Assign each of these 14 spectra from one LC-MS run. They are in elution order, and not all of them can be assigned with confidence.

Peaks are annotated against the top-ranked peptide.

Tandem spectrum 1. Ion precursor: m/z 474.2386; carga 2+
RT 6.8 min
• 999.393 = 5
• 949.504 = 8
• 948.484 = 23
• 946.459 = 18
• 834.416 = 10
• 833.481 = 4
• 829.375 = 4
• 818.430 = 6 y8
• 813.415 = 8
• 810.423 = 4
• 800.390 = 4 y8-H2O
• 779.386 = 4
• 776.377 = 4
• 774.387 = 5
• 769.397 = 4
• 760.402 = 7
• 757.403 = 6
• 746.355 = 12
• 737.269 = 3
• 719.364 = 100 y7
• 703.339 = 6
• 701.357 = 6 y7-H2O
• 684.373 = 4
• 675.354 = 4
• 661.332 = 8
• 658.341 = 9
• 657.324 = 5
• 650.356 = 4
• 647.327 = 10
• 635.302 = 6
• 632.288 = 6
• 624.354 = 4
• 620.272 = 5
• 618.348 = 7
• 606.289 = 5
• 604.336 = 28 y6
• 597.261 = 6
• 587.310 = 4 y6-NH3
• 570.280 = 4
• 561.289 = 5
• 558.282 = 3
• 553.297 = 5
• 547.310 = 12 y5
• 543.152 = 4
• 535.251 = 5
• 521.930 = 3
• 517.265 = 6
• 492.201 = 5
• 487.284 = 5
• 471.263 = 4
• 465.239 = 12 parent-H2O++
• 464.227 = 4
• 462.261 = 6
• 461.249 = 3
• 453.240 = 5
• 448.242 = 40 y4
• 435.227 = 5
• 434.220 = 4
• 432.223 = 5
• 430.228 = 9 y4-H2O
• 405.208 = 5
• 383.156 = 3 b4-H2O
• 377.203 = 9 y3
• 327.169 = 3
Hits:
1. EVDGVATTR 0.99
Modified residues: none | Mass error: -9.8 ppm | Bonds covered: 6 of 8

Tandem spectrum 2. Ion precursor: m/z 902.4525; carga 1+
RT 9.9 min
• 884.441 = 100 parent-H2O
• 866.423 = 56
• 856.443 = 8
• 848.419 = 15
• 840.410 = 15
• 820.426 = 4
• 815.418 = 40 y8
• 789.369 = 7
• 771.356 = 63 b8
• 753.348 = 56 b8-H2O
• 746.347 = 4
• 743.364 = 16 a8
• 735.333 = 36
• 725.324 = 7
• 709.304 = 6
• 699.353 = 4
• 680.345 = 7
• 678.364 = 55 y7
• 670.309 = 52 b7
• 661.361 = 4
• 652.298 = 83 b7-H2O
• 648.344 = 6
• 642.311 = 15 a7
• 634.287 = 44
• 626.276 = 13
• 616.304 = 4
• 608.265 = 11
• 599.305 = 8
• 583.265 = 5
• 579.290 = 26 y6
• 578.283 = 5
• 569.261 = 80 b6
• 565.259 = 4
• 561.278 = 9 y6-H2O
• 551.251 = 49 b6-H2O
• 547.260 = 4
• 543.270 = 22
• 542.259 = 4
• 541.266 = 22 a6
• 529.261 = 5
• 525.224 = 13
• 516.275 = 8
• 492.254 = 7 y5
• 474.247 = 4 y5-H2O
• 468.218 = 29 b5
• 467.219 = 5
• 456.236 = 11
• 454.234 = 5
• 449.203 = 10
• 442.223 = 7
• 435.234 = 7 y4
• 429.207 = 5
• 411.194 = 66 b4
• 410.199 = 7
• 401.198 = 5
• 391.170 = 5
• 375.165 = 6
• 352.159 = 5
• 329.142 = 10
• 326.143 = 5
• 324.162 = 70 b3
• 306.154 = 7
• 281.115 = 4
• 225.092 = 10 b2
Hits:
1. SHVSGTTTL 0.99
Modified residues: none | Mass error: -5.9 ppm | Bonds covered: 8 of 8

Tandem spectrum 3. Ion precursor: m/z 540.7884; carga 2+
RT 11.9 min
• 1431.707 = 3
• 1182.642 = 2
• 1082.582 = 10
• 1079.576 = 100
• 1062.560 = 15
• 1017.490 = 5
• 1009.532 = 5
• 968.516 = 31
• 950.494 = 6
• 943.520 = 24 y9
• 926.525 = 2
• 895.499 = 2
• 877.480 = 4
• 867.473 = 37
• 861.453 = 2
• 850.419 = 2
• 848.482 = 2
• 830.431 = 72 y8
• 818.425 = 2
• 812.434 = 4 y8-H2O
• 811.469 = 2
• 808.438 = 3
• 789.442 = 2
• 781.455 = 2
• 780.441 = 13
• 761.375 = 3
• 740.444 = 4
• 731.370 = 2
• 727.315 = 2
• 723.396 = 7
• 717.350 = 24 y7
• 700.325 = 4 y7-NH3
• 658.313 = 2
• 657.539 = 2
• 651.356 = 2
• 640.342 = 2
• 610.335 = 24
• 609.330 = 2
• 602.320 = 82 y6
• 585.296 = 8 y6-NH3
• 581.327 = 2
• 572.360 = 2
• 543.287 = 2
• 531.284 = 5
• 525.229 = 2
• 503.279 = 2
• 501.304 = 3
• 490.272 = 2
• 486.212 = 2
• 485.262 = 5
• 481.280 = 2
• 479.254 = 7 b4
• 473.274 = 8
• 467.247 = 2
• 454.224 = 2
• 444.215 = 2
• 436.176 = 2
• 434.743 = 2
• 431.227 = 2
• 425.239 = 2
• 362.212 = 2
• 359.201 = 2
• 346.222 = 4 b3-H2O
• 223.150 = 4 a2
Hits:
1. HIIDPATSAR 0.90
Modified residues: none | Mass error: -9.3 ppm | Bonds covered: 4 of 9

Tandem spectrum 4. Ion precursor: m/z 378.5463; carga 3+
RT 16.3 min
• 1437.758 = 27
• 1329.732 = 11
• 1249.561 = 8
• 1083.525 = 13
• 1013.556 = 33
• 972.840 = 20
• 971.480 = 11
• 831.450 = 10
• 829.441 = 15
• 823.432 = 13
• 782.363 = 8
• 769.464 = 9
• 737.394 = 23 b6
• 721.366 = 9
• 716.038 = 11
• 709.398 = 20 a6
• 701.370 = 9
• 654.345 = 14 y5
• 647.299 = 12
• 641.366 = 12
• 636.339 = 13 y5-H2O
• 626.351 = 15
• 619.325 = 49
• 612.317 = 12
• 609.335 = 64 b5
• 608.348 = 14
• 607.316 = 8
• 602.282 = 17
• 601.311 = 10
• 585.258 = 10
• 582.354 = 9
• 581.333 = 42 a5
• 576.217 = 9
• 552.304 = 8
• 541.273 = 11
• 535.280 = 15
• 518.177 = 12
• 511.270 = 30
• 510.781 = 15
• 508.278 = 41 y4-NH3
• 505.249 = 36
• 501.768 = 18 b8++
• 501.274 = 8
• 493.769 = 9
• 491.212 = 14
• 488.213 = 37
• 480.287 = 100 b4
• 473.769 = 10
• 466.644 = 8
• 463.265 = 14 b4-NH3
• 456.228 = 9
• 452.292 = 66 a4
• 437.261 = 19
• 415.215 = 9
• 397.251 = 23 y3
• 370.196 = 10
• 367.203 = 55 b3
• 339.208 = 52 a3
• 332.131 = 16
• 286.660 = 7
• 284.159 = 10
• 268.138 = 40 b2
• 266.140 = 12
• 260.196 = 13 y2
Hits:
1. [Gln->pyro-Glu]-QRVLEQHKL 0.99
Modified residues: cyclisation to pyroglutamate on the N-terminus | Mass error: -16.0 ppm | Bonds covered: 7 of 8

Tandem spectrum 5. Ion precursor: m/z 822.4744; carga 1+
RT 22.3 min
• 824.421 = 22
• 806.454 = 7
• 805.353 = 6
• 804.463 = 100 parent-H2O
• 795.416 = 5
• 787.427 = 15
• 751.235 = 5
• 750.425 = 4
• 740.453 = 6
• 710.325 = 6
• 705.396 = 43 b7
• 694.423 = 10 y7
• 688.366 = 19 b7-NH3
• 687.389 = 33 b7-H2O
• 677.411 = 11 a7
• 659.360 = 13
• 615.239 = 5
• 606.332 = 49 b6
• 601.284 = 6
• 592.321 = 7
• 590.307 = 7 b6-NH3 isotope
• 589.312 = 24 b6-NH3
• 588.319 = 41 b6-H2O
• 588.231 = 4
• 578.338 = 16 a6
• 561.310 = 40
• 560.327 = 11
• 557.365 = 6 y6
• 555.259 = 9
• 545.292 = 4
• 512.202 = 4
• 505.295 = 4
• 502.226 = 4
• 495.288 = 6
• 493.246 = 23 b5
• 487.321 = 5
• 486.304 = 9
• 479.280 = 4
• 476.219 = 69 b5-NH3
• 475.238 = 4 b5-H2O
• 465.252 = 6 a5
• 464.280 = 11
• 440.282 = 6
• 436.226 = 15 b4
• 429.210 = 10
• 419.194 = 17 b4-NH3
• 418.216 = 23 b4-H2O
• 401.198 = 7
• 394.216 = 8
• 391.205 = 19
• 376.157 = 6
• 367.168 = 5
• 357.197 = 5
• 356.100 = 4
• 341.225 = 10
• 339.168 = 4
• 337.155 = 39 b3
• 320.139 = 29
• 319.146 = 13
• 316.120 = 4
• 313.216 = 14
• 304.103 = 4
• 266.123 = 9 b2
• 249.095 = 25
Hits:
1. QHAVGIVV 0.99
Modified residues: none | Mass error: -10.7 ppm | Bonds covered: 7 of 7

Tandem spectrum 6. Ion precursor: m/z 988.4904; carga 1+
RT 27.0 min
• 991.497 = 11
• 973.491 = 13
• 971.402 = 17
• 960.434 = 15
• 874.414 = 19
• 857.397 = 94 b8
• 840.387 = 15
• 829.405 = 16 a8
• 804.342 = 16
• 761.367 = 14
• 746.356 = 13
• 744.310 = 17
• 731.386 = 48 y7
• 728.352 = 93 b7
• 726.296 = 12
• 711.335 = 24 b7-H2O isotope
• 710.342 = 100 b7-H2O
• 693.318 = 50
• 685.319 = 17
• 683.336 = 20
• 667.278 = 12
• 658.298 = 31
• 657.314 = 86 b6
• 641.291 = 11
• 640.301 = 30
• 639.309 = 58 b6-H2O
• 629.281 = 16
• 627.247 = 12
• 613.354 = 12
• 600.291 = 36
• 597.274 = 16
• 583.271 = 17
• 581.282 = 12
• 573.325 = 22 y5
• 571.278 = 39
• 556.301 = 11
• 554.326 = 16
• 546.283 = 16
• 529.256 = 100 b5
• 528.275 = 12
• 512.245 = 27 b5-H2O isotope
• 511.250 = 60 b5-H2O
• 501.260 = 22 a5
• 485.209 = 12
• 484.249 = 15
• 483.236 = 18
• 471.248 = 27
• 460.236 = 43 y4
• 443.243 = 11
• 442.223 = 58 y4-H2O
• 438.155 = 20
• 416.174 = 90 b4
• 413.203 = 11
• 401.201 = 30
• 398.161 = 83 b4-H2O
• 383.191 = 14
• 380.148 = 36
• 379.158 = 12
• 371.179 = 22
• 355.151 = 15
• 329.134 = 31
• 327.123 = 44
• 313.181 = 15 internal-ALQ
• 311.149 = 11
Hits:
1. EQSALQAEL 0.99
Modified residues: none | Mass error: -4.2 ppm | Bonds covered: 6 of 8

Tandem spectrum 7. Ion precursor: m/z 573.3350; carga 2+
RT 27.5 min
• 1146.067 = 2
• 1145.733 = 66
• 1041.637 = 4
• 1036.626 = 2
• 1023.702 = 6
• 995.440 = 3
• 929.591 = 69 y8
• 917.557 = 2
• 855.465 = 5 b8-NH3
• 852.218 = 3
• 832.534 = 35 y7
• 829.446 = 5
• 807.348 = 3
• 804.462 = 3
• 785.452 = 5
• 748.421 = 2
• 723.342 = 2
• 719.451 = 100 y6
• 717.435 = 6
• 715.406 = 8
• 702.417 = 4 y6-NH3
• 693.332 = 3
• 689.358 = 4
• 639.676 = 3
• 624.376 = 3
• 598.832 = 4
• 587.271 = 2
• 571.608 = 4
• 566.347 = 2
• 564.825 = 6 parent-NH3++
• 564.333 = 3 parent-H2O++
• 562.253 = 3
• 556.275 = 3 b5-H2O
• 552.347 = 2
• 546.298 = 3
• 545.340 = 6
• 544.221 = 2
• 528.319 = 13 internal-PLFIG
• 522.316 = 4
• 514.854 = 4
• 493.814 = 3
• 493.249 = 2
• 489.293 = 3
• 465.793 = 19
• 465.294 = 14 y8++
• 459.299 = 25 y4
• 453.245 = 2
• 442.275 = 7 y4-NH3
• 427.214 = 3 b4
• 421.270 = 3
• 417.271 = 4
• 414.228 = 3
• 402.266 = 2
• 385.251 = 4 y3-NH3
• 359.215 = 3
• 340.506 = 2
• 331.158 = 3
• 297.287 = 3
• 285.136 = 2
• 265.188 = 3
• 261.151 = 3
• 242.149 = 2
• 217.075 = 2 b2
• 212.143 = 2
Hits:
1. DTPLFIGKVR 0.90
Modified residues: none | Mass error: -4.4 ppm | Bonds covered: 4 of 9

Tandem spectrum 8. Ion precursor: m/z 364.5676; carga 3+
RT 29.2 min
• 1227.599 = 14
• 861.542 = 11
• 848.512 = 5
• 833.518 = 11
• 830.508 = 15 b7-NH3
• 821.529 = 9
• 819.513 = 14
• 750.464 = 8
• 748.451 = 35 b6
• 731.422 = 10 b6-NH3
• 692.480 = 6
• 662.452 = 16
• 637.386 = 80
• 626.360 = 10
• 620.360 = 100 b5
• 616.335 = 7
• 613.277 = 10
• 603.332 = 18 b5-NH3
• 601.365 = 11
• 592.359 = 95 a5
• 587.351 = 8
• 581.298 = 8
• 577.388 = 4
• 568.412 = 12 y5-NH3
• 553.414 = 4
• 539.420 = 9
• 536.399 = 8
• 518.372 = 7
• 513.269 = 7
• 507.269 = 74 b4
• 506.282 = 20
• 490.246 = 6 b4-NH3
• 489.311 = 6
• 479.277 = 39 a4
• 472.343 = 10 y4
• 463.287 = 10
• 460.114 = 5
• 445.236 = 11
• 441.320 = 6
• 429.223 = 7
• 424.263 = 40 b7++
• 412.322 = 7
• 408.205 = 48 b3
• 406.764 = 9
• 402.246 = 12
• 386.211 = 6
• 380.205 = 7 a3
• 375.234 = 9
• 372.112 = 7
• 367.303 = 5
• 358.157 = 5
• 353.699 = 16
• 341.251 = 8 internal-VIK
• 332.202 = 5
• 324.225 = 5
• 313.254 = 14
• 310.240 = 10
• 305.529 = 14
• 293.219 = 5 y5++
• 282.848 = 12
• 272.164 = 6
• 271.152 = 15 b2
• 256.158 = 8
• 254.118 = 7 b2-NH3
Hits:
1. NRHVIKVLL 0.99
Modified residues: none | Mass error: -15.1 ppm | Bonds covered: 6 of 8

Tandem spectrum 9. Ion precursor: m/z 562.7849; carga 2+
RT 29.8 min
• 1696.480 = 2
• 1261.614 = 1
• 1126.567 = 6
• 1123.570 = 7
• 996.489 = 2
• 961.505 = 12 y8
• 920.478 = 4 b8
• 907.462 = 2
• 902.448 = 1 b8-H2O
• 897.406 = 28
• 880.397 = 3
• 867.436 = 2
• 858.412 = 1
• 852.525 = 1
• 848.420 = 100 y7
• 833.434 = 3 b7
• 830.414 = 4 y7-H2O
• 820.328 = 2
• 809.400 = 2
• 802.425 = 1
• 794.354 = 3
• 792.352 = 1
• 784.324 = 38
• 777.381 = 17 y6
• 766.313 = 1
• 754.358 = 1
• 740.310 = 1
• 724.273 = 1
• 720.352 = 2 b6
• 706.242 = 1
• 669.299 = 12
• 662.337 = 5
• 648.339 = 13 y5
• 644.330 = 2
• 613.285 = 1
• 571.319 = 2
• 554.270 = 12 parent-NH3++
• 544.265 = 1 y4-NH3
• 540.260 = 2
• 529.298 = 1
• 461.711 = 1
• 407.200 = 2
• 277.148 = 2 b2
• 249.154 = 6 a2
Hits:
1. YIAESRLSW 0.99
Modified residues: none | Mass error: -9.7 ppm | Bonds covered: 7 of 8

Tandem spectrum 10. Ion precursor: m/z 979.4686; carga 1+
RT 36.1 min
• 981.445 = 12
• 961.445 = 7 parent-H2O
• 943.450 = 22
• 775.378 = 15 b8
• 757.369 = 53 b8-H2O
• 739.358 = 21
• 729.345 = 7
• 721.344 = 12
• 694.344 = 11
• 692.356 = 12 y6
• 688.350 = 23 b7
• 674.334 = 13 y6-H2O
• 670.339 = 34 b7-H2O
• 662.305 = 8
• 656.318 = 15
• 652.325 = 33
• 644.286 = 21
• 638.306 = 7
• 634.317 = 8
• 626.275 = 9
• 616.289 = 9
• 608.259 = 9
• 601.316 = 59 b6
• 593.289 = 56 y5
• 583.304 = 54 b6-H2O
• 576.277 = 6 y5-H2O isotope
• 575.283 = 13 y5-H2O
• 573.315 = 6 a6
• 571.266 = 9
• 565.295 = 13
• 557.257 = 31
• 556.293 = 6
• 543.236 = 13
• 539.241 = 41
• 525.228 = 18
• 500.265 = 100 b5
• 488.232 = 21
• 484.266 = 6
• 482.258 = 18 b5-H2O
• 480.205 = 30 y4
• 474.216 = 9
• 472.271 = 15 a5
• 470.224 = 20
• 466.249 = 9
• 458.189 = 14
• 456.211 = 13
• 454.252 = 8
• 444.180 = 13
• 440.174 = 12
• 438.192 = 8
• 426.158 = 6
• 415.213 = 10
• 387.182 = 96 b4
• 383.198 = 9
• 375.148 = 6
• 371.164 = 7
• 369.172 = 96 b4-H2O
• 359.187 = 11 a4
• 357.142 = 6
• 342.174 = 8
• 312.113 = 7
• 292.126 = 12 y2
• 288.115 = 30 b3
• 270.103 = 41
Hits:
1. DATVITSSW 0.99
Modified residues: none | Mass error: -4.6 ppm | Bonds covered: 6 of 8

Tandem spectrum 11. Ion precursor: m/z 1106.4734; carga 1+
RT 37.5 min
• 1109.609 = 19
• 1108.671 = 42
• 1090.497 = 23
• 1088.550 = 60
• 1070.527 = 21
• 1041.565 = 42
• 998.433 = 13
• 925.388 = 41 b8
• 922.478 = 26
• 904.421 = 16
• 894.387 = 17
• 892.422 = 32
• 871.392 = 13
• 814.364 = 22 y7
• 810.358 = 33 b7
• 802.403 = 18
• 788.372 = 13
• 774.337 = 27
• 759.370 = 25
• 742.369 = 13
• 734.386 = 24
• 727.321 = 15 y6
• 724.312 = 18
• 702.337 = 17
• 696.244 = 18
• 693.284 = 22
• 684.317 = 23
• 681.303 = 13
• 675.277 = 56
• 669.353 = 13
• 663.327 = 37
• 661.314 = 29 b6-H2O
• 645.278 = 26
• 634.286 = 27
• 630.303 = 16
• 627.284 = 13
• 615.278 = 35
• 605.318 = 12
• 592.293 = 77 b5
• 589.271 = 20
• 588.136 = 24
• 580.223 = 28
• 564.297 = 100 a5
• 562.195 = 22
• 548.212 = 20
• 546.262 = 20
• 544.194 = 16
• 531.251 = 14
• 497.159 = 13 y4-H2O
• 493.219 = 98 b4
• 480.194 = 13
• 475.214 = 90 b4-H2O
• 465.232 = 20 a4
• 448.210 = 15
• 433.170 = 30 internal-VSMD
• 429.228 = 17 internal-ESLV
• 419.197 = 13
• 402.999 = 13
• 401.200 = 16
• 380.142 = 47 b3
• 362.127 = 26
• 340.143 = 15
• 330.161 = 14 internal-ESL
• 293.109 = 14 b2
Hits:
1. YESLVSMDY 0.99
Modified residues: none | Mass error: +2.1 ppm | Bonds covered: 6 of 8

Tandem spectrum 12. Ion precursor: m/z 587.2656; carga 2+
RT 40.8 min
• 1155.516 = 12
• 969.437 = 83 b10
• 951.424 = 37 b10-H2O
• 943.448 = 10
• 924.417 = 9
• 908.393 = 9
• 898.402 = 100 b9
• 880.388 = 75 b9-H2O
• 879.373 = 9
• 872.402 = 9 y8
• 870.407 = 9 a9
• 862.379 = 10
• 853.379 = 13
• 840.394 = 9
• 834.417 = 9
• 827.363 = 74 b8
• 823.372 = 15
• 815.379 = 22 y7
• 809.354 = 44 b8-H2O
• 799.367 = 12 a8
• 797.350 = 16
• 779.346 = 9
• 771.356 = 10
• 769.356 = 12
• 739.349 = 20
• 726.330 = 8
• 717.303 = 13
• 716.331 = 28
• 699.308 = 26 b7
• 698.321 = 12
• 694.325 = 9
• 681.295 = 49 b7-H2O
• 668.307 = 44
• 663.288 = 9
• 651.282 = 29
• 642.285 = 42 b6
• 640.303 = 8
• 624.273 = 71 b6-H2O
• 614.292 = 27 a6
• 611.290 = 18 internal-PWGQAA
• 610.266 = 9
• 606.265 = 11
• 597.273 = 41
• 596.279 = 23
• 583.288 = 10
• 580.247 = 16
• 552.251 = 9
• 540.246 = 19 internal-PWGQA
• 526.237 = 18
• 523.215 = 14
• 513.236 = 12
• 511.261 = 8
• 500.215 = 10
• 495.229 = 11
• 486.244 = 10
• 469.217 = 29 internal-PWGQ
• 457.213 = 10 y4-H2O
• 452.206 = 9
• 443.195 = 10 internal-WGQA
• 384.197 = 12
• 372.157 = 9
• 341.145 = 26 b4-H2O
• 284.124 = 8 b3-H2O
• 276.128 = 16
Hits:
1. ETAGPWGQAAW 0.99
Modified residues: none | Mass error: -7.2 ppm | Bonds covered: 7 of 10

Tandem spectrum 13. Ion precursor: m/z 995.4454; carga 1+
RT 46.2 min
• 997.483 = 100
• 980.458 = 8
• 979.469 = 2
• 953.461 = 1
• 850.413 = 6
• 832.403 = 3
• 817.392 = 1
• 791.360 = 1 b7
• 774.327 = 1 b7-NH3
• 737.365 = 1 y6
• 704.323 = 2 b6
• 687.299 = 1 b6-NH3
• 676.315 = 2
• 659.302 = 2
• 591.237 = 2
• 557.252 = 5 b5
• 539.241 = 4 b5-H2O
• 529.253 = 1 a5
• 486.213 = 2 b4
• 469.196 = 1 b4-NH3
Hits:
1. EEINAFSW 0.75
2. NEEIAFSW 0.15

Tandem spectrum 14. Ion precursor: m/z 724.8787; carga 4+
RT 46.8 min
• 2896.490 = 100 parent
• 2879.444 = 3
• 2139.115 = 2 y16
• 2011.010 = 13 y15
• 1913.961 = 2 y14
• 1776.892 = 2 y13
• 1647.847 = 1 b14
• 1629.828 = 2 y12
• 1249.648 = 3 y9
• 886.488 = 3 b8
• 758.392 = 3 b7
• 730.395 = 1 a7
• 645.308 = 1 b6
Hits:
1. SRNGMVLKPHFHKDWQRRVATWF 0.90
Modified residues: none | Mass error: -4.2 ppm | Bonds covered: 7 of 22

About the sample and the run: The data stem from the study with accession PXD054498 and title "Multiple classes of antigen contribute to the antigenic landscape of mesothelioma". The sample was taken from Homo sapiens. Recorded for this sample: material: pleural effusion cells; clinical group: epithelioid malignant pleural mesothelioma; extract: HLA class I peptides (W6/32 immunoprecipitation). Protease: none. Instrument | Bruker Daltonics timsTOF series.